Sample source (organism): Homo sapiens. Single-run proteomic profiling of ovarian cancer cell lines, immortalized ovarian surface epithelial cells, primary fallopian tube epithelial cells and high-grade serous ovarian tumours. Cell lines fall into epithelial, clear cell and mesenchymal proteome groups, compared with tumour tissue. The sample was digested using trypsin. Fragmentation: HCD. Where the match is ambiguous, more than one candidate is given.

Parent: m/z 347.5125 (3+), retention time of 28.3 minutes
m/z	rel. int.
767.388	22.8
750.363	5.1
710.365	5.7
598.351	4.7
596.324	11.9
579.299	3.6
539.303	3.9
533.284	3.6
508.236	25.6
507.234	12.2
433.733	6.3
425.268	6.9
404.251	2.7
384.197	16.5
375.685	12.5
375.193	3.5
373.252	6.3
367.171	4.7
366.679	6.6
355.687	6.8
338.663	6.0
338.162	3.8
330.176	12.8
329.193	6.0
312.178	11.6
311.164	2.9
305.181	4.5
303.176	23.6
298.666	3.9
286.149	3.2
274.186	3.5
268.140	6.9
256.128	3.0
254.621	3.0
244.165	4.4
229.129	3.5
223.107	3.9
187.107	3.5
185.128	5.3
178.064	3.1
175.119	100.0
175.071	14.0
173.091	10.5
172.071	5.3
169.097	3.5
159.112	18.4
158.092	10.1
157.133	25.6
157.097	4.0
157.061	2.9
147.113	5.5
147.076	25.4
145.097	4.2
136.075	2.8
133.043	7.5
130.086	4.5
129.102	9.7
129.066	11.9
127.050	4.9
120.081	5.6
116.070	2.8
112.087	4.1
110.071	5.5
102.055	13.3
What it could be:
1) SSVGNGNLHR: 99%
Modified residues: none | Calculated mass: 1039.5159 Da | Error: -0.2 ppm | Bonds covered: 7 of 9 | Organism: Homo sapiens | Precursor neutral mass: 1039.516 Da
Peak annotations:
immonium H 110.071
immonium R-NH3 112.087
internal VG-CO 129.102
a2+ 147.076
b2-H2O+ 157.061
internal VG 157.097
y1-NH3+ 158.092
internal SV-CO 159.112
internal SV-H2O 169.097
internal GN 172.071
b2+ 175.071
y1+ 175.119
internal SV 187.107
b3-H2O+ 256.128
y5++ 298.666
y2+ 312.178
y6++ 355.687
y7-NH3++ 375.685
y7++ 384.197
y8++ 433.733
y4+ 539.303
y5-NH3+ 579.299
y5+ 596.324
y6+ 710.365
y7-NH3+ 750.363
y7+ 767.388